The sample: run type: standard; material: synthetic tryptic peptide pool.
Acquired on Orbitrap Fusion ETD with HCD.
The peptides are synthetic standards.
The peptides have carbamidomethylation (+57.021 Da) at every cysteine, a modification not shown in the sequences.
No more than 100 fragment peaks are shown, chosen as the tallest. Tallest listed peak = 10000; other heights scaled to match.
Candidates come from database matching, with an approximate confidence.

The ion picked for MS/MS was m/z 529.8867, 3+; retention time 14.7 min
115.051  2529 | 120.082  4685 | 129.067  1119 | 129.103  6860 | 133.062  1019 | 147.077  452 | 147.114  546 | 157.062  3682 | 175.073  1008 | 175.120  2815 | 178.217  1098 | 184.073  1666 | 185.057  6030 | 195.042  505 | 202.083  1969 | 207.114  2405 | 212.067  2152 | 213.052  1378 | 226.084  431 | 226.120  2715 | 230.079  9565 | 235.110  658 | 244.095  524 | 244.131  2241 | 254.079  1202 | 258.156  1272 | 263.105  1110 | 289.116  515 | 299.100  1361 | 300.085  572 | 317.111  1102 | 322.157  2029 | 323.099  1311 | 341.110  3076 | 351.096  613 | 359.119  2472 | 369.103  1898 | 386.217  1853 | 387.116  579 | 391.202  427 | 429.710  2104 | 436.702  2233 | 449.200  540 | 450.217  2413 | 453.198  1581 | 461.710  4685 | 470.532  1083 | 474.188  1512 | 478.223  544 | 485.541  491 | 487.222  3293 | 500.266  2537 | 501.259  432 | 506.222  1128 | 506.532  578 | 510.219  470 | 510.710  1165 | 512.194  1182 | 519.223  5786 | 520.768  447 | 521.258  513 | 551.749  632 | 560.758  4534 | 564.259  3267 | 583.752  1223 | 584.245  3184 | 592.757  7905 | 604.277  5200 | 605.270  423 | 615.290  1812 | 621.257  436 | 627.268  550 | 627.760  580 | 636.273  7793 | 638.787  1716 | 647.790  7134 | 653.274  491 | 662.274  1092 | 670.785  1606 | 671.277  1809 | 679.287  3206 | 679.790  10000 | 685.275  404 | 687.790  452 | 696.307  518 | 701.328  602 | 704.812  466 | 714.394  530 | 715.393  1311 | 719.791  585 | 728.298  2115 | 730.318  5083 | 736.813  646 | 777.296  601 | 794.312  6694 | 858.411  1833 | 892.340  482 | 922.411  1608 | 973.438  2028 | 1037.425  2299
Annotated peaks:
- y1, 175.120
- y2, 322.157
- y3, 450.217
- y4, 564.259
- y5, 679.287
- y7, 922.411
- y7²⁺, 461.710
- y8²⁺, 519.223
- y9²⁺, 592.757
- y10²⁺, 636.273
- y11²⁺, 679.790
- y12²⁺, 736.813
- b2, 230.079
- b3, 317.111
- y2-CH4SO, 258.156
- y3-CH4SO, 386.217
- y4-CH4SO, 500.266
- y5-CH4SO, 615.290
- y6-CH4SO, 730.318
- y7-CH4SO, 858.411
- y7-CH4SO²⁺, 429.710
- y7-NH3²⁺, 453.198
- y8-CH4SO, 973.438
- y8-CH4SO²⁺, 487.222
- y8-H2O²⁺, 510.219
- y8-NH3²⁺, 510.710
- y9-CH4SO²⁺, 560.758
- y9-H2O²⁺, 583.752
- y9-NH3²⁺, 584.245
- y10-CH4SO²⁺, 604.277
- y10-H2O²⁺, 627.268
- y10-NH3²⁺, 627.760
- y11-CH4SO²⁺, 647.790
- y11-H2O²⁺, 670.785
- y11-NH3²⁺, 671.277
- y12-CH4SO²⁺, 704.812
- y12-NH3²⁺, 728.298
- b2-H2O, 212.067
- b2-NH3, 213.052
- b3-H2O, 299.100
- b3-NH3, 300.085
- b4-NH3, 387.116
- b8-NH3, 892.340
- a2, 202.083
- a3, 289.116
- internal SS-CO, 147.077
- internal SS-H2O, 157.062
- internal SS, 175.073
- internal SF-CO, 207.114
- internal SF, 235.110
- internal DK, 244.131
- internal FD, 263.105
- internal FDK, 391.202
- internal DKDD, 474.188
- internal FDKD, 506.222
- imm F, 120.082
Interpretation: DNSSFDKDDNQM(ox)R
ID confidence: almost certain, 99%
Mods: oxidation on M12
Molecular formula: C61H94N20O28S
Precursor error: +7.3 ppm
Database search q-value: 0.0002
Residues the ladder does not order: K7-D8